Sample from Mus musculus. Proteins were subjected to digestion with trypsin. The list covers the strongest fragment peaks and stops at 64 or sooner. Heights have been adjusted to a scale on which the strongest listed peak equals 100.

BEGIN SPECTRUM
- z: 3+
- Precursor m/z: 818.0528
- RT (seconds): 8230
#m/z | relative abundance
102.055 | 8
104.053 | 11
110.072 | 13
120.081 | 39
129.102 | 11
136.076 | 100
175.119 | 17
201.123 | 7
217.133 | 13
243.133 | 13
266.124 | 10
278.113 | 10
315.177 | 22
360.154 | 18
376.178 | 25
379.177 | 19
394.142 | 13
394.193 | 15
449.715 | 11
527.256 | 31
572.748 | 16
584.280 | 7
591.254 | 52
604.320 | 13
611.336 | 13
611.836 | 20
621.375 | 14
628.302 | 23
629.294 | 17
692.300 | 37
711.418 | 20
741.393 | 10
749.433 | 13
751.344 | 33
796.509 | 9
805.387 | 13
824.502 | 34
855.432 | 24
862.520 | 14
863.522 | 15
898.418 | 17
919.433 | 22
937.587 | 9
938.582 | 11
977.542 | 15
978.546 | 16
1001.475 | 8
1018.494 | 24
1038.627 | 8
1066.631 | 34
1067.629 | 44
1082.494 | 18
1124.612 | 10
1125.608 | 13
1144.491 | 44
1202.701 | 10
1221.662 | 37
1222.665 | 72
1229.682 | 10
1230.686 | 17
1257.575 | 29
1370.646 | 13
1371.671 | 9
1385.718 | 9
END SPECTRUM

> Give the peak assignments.
  104.053 Imm-M
  110.072 Imm-H
  120.081 Imm-F
  136.076 Imm-Y
  175.119 y1
  266.124 b2
  278.113 internal YN
  315.177 y3-CH4SO
  376.178 b6²⁺
  379.177 y3
  394.142 internal FMD
  394.193 y7-H2O²⁺
  449.715 b7²⁺
  527.256 y5-CH4SO
  572.748 b9²⁺
  591.254 y5
  604.320 b5
  628.302 y6-CH4SO
  629.294 b10²⁺
  692.300 y6
  741.393 y7-CH4SO
  805.387 y7
  855.432 y8-CH4SO
  898.418 b7
  919.433 y8
  1018.494 y9-CH4SO
  1082.494 y9
  1144.491 b9
  1257.575 b10
  1370.646 b11

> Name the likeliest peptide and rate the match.
HQQPLM(+15.99)FMDLLYNLTPDGM(+15.99)R - 0.99

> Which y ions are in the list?
y1, y3, y5, y6, y7, y8 and y9.

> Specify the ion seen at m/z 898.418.
The peak at m/z 898.418 comes from b7, that is, the first 7 residues (HQQPLMF), charge 1+.

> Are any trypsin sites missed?
Count: 0.